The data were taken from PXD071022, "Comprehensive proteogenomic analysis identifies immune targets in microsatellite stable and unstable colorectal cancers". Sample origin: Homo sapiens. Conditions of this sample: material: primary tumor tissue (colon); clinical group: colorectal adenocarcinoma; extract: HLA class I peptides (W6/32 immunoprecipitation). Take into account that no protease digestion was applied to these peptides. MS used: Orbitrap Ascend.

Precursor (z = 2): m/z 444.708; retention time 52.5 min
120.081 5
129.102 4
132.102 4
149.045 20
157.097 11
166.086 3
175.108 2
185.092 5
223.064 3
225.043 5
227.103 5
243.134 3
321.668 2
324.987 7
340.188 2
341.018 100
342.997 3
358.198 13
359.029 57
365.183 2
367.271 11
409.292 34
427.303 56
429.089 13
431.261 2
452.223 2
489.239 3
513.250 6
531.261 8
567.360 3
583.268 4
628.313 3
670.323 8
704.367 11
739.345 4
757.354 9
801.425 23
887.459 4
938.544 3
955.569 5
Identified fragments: 175.108 = y2 +GV, 452.223 = b5, 583.268 = b6 +M, 157.097 = y2-H2O
Peptide: SVHAGMMGV
Assignment confidence: 0.90
Share of listed intensity explained: 4% | Cleavages seen: 3 of 8 | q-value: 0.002 | Taxon: Homo sapiens | Neutral mass: 887.401 Da
Another precursor seems to contribute: SPSKMPEI/2 at m/z 444.73, with 132.102 = y1, 185.092 = b2, 358.198 = y3, 489.239 = y4, 531.261 = b5, 628.313 = b6, 704.367 = y6, 757.354 = b7